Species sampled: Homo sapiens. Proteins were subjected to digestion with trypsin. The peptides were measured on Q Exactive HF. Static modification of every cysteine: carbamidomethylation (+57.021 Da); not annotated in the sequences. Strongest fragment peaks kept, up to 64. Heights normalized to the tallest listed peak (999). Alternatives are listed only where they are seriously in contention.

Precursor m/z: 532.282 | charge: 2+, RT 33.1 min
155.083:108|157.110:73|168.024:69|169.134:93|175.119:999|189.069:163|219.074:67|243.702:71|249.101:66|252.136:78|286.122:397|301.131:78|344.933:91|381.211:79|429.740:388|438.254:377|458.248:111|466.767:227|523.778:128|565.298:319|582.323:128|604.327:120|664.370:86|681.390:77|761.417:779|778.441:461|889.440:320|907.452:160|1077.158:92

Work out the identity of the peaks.
y1 +R at 175.119, y5 at 582.323, y6 +V at 681.390, y7 +P at 778.441, y8²⁺ +P at 438.254, y9²⁺ +G at 466.767, b2 +MG at 189.069, b3 +P at 286.122, b9 at 889.440, y1-H2O at 157.110, y5-NH3 at 565.298, y6-NH3 at 664.370, y7-NH3 at 761.417, y7-NH3²⁺ at 381.211, y8-NH3²⁺ at 429.740, y9-NH3²⁺ at 458.248, int. GP at 155.083, int. GPP at 252.136

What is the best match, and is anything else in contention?
1. MGPPVGGHRR: 0.99